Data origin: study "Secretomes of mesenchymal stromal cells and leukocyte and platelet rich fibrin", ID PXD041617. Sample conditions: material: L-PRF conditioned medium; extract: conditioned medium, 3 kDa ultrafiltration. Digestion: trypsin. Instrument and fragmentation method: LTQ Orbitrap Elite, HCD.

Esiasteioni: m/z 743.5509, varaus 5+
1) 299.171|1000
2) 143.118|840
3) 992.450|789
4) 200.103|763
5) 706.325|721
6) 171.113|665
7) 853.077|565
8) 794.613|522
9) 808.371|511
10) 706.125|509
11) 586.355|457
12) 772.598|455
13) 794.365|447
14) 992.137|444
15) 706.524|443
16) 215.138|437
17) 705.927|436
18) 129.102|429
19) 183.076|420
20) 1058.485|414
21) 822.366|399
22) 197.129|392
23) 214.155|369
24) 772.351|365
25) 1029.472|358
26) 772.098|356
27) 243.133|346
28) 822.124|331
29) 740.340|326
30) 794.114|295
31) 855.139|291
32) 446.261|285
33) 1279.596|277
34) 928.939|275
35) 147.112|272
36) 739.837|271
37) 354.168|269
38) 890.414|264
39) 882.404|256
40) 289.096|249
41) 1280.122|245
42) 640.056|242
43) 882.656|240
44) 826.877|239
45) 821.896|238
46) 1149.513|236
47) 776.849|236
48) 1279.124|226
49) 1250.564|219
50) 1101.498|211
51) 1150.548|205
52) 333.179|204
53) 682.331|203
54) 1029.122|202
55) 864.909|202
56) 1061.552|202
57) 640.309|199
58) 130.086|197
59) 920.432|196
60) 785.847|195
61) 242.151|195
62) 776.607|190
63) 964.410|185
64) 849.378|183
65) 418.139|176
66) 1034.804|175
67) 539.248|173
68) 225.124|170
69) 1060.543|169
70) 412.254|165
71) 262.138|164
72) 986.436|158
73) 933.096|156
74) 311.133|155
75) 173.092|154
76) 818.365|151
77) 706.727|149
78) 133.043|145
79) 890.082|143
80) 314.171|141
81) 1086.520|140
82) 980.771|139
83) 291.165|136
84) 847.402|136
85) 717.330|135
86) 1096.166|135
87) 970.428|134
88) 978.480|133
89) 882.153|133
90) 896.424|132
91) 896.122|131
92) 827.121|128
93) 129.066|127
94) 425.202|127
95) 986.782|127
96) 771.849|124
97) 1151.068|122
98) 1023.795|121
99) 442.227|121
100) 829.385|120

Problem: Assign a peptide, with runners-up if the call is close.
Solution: VAQLEAQC(+57.02)QEPC(+57.02)KDTVQIHDITGKDC(+57.02)QDIAN(+0.98)K
Chance of being right: 0.98
Competing matches: none

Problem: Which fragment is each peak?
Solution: 129.10 [y1-H2O]; 130.09 [y1-NH3]; 133.04 [immonium C(cam)]; 143.12 [a2]; 147.11 [y1]; 171.11 [b2]; 262.14 [y2]; 299.17 [b3]; 314.17 [int(LEA)]; 333.18 [y3]; 412.25 [b4]; 418.14 [int(C(+57.02)QE)]; 442.23 [int(AQLE)]; 446.26 [y4]; 539.25 [y14(3+)]; 682.33 [y12(2+)]; 739.84 [y13(2+)]; 740.34 [y13(2+) 13C]; 771.85 [b13(2+)]; 808.37 [y14(2+)]; 829.39 [b14(2+)]; 849.38 [y7]; 853.08 [y22(3+)]; 864.91 [y15(2+)]; 882.40 [b8-H2O]; 920.43 [b16-H2O(2+)]; 928.94 [y16(2+)]; 964.41 [y8]; 978.48 [y17(2+)]; 1034.80 [y26(3+)]; 1058.49 [y27(3+)]; 1086.52 [y19(2+)]; 1101.50 [y28(3+)]; 1149.51 [y10]; 1150.55 [y20(2+)]; 1250.56 [y11]; 1279.12 [y22(2+)]